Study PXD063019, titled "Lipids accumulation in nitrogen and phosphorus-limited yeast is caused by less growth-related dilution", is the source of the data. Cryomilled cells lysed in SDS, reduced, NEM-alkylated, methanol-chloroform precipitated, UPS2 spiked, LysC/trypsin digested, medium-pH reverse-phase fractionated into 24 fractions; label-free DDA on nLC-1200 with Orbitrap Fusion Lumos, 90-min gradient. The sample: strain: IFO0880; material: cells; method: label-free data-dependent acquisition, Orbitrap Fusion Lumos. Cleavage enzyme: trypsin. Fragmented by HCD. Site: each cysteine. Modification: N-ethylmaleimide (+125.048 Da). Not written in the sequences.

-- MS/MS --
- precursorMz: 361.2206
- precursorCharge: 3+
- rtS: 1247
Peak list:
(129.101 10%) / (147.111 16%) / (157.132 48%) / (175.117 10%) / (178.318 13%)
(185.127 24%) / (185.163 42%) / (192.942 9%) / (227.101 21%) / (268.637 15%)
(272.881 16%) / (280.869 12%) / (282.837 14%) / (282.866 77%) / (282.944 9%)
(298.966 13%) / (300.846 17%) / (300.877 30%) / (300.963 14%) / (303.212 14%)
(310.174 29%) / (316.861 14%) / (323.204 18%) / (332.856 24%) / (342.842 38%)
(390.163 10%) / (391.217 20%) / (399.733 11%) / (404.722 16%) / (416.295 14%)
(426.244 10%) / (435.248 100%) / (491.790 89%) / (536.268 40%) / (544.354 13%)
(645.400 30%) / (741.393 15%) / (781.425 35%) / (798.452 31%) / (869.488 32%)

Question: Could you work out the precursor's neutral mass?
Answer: 1080.640 Da, found by subtracting 1.00728 from the m/z and multiplying the difference by 3.

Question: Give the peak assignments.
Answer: 147.111 y1 +K, 303.212 y2 +R, 416.295 y3 +I, 544.354 y4 +Q, 645.400 y5 +T, 323.204 y5(2+), 798.452 y6 +H[Oxidation], 399.733 y6(2+), 869.488 y7 +A, 435.248 y7(2+), 491.790 y8(2+) +L, 129.101 y1-18, 781.425 y6-17, 391.217 y6-17(2+), 426.244 y7-18(2+), 185.163 a2, 157.132 internal-LA-28, 185.127 internal-LA

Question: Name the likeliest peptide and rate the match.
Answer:
  VLAH[Oxidation]TQIRK (confidence 0.90)

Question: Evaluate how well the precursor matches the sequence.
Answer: The calculated value is m/z 361.2207, and the resulting error is -0.4 ppm.